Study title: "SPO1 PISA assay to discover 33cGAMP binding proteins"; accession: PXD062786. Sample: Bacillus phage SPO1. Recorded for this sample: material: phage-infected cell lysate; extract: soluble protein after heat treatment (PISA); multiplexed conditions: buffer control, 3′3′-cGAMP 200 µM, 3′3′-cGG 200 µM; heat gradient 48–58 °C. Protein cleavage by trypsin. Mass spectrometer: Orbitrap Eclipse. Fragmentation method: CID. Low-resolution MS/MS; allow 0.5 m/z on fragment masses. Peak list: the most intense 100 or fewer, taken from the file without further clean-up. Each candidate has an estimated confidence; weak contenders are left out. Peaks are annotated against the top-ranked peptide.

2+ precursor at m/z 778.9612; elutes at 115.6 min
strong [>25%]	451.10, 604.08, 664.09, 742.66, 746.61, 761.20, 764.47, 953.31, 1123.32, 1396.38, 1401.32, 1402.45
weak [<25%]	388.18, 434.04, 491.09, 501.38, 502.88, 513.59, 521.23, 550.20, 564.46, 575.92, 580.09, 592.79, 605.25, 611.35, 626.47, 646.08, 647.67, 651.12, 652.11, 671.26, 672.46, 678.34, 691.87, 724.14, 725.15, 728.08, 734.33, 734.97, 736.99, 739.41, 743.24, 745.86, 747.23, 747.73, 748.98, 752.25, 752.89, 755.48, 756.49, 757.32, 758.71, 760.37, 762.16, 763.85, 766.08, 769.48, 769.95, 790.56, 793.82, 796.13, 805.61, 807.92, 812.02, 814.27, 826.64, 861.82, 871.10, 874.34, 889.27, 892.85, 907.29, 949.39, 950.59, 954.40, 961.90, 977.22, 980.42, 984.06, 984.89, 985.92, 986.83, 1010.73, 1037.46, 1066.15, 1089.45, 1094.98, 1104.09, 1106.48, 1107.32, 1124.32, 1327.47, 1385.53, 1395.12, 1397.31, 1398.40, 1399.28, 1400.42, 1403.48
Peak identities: 451.10 is y1 +K(tmtpro) | 580.09 is y2 +E | 743.24 is y3 +Y | 953.31 is y5 +PL | 1123.32 is y7 +GL | 434.04 is b1 +(tmtpro)-E | 491.09 is b2 +G | 604.08 is b3 +L | 814.27 is b5 +PL | 1106.48 is b7 +YE | 949.39 is a6 | 769.95 is precursor-H2O^2 | 605.25 is b3 iso1 | 954.40 is y5 iso1 | 1107.32 is b7 iso1 | 1124.32 is y7 iso1
Call: (tmtpro)-EGLPLYEK(tmtpro)
ID confidence: probable
Calculated mass: 1555.9107 Da
Error: -1.8 ppm
Intensity explained: 27%
Neutral mass: 1555.908 Da